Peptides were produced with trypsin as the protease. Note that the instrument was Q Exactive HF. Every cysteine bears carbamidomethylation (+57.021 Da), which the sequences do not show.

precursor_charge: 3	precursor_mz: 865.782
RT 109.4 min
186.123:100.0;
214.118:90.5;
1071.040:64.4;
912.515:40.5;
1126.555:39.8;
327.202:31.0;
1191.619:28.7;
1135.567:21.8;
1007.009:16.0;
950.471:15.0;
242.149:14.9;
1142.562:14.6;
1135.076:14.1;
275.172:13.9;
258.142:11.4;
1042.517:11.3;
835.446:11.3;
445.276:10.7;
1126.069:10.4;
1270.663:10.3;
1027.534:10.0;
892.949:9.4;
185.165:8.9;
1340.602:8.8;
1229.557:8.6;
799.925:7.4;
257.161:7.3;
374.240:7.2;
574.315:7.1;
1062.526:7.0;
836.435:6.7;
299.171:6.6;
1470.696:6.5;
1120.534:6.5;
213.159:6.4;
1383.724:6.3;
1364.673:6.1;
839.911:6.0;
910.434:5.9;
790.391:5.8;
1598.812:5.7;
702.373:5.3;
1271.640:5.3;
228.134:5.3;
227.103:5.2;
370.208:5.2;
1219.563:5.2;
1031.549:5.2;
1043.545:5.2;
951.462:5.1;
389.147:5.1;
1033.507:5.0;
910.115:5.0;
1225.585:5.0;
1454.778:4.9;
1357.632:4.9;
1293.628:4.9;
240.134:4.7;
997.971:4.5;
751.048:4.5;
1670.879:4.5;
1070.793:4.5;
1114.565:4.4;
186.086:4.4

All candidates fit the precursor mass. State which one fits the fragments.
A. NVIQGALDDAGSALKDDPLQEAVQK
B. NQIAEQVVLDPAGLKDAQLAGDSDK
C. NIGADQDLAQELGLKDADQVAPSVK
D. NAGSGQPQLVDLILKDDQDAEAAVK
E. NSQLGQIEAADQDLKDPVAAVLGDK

It's A: NVIQGALDDAGSALKDDPLQEAVQK. Per candidate, the matched b and y ions number 23 for A, 0 for B, 1 for C, 1 for D and 0 for E.

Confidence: 99%
Annotation:
mz,ion
185.165,internal VI-CO
186.086,internal QG
186.123,a2
213.159,internal VI
214.118,b2
228.134,internal VQ
242.149,internal IQ
257.161,y2-H2O
258.142,y2-NH3
275.172,y2
299.171,internal IQG
327.202,b3
370.208,internal IQGA
374.240,y3
445.276,y4
574.315,y5
702.373,y6
799.925,y15++
835.446,y16++
892.949,y17++
912.515,y8
950.471,y18++
1007.009,y19++
1027.534,y9
1033.507,y20-H2O++
1042.517,y20++
1062.526,y21-NH3++
1071.040,y21++
1126.069,y22-H2O++
1126.555,y22-NH3++
1135.076,y22++
1142.562,y10
1191.619,y23++
1270.663,y11
1383.724,y12
1454.778,y13
1598.812,y15